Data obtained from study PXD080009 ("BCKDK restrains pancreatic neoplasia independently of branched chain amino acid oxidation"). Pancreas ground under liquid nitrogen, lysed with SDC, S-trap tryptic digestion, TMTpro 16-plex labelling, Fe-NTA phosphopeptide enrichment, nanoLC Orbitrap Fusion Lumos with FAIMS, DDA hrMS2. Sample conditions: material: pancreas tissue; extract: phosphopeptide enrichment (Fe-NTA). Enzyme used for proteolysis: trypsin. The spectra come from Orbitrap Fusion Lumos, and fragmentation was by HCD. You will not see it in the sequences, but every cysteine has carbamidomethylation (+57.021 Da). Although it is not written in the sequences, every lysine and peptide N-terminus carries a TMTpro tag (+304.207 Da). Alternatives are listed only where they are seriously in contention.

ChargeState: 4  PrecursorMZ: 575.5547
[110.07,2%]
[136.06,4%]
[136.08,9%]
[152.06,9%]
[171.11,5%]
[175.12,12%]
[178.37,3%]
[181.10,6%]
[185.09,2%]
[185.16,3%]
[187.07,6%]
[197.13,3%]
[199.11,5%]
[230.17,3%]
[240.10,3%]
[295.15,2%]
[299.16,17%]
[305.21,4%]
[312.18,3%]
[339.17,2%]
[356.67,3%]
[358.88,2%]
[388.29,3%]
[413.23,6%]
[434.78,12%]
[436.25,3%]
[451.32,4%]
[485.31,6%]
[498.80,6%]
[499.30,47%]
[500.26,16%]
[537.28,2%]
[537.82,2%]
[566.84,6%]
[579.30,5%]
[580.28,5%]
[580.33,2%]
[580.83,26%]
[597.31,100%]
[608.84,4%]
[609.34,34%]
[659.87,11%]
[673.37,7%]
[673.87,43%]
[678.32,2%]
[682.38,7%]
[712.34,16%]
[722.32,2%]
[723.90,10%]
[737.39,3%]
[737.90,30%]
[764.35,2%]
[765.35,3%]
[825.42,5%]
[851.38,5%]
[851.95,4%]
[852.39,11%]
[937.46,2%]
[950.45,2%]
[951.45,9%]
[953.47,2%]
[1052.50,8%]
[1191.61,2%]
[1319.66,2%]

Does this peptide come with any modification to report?
No reportable modification.

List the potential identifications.
MKEYGEQIDPSTHR (confident)

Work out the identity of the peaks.
immonium H = 110.07, immonium Y = 136.08, y1 = 175.12, int. PS = 185.09, int. GE = 187.07, y2-NH3 = 295.15, y5++ = 299.16, tag ion = 305.21, y2 = 312.18, y6++ = 356.67, y3 = 413.23, b2++ = 434.78, b1 = 436.25, b3++ = 499.30, y4 = 500.26, y5-H2O = 579.30, y5-NH3 = 580.28, b4++ = 580.83, y5 = 597.31, b5++ = 609.34, b6++ = 673.87, y6 = 712.34, b7++ = 737.90, y7 = 825.42, b9++ = 851.95, y8 = 953.47

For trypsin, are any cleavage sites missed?
Number missed: 1, directly after K2.